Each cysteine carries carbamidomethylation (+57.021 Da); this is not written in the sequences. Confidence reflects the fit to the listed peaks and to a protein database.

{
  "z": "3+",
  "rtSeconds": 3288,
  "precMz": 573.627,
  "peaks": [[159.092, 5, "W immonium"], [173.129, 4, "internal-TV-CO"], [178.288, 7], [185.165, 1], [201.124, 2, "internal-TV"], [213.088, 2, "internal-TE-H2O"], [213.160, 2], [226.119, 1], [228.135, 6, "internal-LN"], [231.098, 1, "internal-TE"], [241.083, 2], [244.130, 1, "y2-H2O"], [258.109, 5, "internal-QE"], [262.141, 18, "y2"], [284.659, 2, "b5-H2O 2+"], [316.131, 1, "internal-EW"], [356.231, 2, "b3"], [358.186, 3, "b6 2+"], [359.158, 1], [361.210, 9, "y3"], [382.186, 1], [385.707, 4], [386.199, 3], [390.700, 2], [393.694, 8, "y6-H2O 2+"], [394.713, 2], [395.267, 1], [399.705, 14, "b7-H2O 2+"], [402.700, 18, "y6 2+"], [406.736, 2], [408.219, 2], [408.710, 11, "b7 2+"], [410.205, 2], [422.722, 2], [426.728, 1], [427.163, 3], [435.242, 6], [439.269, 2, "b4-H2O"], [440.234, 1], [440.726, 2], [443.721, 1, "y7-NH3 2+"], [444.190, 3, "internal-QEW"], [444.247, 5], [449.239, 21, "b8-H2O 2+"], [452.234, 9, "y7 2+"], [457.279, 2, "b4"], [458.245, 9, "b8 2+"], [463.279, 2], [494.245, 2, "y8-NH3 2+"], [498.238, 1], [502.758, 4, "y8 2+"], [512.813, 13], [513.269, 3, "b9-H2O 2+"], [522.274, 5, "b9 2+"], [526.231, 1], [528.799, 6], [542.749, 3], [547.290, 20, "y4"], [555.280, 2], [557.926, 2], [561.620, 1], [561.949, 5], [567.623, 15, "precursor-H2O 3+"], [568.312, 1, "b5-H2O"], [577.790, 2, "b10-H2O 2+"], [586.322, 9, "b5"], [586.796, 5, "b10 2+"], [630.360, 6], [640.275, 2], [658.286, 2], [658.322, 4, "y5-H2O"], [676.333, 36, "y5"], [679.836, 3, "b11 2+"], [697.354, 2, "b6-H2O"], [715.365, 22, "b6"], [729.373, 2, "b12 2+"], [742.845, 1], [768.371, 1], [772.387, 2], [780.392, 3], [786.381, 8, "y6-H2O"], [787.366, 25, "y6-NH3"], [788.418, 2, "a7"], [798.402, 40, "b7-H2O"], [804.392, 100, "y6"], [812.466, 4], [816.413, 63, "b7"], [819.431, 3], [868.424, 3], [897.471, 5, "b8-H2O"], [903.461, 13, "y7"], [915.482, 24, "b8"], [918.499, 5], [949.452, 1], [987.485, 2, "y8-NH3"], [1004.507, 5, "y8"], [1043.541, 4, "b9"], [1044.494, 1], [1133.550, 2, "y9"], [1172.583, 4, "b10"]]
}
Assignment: KLNTEETVQEWVDK (very strong, 99%)
Modified residues: none; Formula: C75H119N19O27; Calculated mass: 1717.8523 Da; Explained intensity: 83%; Cleavages seen: 10 of 13; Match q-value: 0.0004; From protein: Tyrosine--tRNA ligase (tyrS, P0AGK0); Location: 90-103; Organism: Escherichia coli; Observed mass: 1717.859 Da

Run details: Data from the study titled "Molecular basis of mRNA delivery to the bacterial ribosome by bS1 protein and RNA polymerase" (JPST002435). Source species: Escherichia coli. Whole-cell cross-linking of E. coli, RpoB pull-down, digestion, peptide size-exclusion chromatography fractionation; LC-MS/MS on Orbitrap Fusion Lumos. Sample details: fraction: peptide SEC fraction 11. The digest was prepared with trypsin. Spectra were acquired by HCD fragmentation; the instrument was Orbitrap Fusion Lumos.